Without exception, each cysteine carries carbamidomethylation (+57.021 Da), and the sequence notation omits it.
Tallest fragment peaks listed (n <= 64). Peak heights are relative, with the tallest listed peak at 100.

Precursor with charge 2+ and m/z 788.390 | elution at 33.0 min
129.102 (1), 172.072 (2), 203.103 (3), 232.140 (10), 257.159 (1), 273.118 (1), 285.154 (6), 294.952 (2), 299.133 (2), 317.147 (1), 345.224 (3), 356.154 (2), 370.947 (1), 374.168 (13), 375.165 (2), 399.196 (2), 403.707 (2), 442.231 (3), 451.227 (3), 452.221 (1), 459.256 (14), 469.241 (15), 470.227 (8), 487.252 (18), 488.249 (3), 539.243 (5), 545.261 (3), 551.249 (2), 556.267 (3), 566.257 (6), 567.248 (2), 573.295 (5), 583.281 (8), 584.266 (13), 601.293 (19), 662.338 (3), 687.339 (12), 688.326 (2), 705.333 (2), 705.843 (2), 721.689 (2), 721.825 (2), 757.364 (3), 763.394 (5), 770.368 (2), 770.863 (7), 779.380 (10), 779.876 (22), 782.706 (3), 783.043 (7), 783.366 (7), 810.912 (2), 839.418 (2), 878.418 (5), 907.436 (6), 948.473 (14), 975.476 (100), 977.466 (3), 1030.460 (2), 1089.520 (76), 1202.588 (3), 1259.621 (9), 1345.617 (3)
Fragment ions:
y(9)+ 975.476
y(10)+ 1089.520
p-NH3++ 779.876
b(6)+ 601.293
b(5)+ 487.252
b(5)-H2O+ 469.241
a(5)+ 459.256
b(4)+ 374.168
b(6)-NH3+ 584.266
y(13)++ 687.339
y(2)+ 232.140
p-H2O++ 779.380
y(12)+ 1259.621
b(6)-H2O+ 583.281
b(5)-NH3+ 470.227
internal NGI 285.154
y(8)+ 878.418
y(7)+ 763.394
a(6)+ 573.295
y(3)+ 345.224
y(6)+ 662.338
y(9)++ 488.249
b(2)+ 203.103
y(11)+ 1202.588
y(10)++ 545.261
internal NGIN 399.196
b(3)-H2O+ 299.133
b(4)-H2O+ 356.154
internal NG 172.072
b(3)+ 317.147
internal TNG 273.118
Best candidate: TTNGINPDTSTEIGR (fairly confident)
PTMs: none
Calculated mass: 1574.7536 Da
Intensity explained: 79%
From protein: Trafficking protein particle complex subunit 9 (TRAPPC9, Q96Q05)
Residues: 299-313
Organism: Homo sapiens
Measured neutral mass: 1574.765 Da
Residues the ladder does not order: S10-E12, G14-R15

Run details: The sample was taken from Homo sapiens. Fragmented using HCD.